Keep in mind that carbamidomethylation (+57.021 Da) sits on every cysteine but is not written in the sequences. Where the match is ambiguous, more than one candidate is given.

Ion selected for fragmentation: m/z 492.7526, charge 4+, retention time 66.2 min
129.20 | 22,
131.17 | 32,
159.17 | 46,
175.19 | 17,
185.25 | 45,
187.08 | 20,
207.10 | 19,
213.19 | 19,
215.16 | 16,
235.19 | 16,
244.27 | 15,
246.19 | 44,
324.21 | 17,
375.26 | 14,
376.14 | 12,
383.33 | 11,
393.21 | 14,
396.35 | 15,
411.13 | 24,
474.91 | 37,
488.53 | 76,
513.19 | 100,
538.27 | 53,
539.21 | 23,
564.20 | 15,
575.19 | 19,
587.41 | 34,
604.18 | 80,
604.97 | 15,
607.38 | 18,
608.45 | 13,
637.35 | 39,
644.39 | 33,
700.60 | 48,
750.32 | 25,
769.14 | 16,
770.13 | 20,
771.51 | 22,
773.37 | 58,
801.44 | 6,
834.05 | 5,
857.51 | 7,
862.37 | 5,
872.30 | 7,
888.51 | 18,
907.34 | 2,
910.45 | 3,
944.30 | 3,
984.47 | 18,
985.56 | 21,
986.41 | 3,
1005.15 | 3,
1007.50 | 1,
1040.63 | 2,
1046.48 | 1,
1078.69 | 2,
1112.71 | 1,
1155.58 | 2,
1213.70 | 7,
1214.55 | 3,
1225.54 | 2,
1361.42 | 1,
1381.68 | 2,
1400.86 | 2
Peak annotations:
ion	m/z
y1 +R	175.19
y2 +A	246.19
y3 +E	375.26
y4 +Y	538.27
y5 +V	637.35
y6 +L	750.32
y9 +KPH	1112.71
y10 +T	1213.70
y10(2+)	607.38
y11(2+) +W	700.60
y12(2+) +H	769.14
y12(3+)	513.19
y14(3+) +SW	604.18
b15-H2O(2+)	888.51
a2	131.17
y13(3+) or b14(3+)	575.19
b8 or y8	984.47
p-H2O(4+)	488.53
y4 13C	539.21
y10 13C	1214.55
Best match: GTSWHWTKPHLVYEAR
Confidence: secure, 99%
Elemental formula: C92H130N26O23 | Bonds covered: 11 of 15 | Neutral mass: 1966.981 Da

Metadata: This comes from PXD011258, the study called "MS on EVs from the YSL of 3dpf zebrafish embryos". Biological source: Danio rerio. Experimental condition: material: extracellular vesicles. The sample was digested using trypsin. Data were collected with HCD fragmentation on LTQ Orbitrap. Expect fragment mass errors of up to 0.5 m/z.